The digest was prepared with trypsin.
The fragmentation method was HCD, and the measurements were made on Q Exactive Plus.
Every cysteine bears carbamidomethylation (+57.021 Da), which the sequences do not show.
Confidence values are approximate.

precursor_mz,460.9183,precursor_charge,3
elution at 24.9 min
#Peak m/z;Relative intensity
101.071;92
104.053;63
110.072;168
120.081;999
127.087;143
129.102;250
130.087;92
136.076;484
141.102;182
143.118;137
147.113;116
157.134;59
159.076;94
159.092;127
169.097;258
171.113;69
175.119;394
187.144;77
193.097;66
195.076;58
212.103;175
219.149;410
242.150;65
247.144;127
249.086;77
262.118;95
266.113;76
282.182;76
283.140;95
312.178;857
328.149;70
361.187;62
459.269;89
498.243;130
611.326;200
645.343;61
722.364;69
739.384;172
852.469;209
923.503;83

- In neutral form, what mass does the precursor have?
  Neutral mass = 3 × (m/z − 1.00728) = 1379.733 Da.

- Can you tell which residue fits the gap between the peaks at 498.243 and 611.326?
  Taking the difference yields 113.083, in agreement with leucine or isoleucine (L/I), residue mass 113.084.

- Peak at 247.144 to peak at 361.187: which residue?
  Measured gap 114.043 versus residue mass 114.043: a match to asparagine (N).

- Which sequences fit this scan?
  VFNPALQLADHR
Reliability: firm, 99%

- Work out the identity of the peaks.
  101.07 (imm. Q) | 110.07 (imm. H) | 120.08 (imm. F) | 141.10 (internal-PA-CO) | 169.10 (internal-PA) | 175.12 (y1) | 212.10 (internal-NP) | 219.15 (a2) | 242.15 (internal-LQ) | 247.14 (b2) | 262.12 (internal-FN) | 282.18 (internal-PAL) | 283.14 (internal-NPA) | 312.18 (y2) | 361.19 (b3) | 498.24 (y4) | 611.33 (y5) | 722.36 (y6-NH3) | 739.38 (y6) | 852.47 (y7) | 923.50 (y8)

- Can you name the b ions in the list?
  b2 and b3.

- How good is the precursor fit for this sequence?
  The m/z should be 460.9176 in theory, so the error is +1.5 ppm.

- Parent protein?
  Hopanoid C-3 methylase HpnR (A1356_01190, A0A291IDN0, Methylomonas koyamae), residues 451 to 462 (not unique: other genes encoding it, 1).

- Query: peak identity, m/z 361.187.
  The ion at m/z 361.187 is b3, corresponding to the first 3 residues (VFN), charge 1+.